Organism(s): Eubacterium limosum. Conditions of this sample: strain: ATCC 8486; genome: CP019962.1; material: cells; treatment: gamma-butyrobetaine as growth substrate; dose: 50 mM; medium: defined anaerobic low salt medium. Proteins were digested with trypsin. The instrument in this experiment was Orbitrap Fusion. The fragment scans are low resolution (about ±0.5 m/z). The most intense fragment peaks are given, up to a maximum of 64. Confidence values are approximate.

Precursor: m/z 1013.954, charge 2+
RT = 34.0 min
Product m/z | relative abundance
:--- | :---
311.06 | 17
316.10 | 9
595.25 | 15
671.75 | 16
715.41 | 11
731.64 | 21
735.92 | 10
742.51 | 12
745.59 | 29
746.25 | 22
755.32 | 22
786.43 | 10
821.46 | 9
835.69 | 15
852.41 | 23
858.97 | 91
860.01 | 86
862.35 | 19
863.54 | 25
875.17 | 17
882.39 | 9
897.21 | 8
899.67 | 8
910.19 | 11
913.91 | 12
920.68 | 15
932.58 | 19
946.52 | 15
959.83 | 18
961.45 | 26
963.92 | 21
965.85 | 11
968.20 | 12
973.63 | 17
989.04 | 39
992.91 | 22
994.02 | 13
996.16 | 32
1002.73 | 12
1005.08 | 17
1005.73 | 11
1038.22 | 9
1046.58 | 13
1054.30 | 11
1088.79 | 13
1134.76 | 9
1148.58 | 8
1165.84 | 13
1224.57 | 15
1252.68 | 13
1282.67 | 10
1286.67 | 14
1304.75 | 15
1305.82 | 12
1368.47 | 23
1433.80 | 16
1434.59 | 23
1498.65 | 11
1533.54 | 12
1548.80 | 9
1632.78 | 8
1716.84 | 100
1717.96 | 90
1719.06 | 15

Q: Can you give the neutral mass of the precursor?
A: 2025.893 Da = 2 × (m/z − 1.00728).

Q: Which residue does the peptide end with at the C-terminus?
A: K, lysine.

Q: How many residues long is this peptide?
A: The peptide has 18 residues.

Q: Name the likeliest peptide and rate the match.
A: YM[Oxidation]PADEEELAMALEDGVK [almost certain]

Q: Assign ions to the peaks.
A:
m/z 311.06: b2
m/z 731.64: y7
m/z 852.41: b7
m/z 858.97: y16(2+)
m/z 862.35: y8
m/z 932.58: y17(2+)
m/z 1005.08: prec-H2O(2+)
m/z 1046.58: y10
m/z 1286.67: y12-H2O
m/z 1304.75: y12
m/z 1305.82: y12 13C
m/z 1433.80: y13
m/z 1548.80: y14
m/z 1716.84: y16
m/z 1717.96: y16 13C

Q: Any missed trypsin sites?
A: It has none.

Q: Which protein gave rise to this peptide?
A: Selenate reductase subunit YgfK (B2M23_18870, A0AAC9QXC5), residues 704 to 721; number of other genes with the same peptide: 2.

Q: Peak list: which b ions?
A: b2 and b7.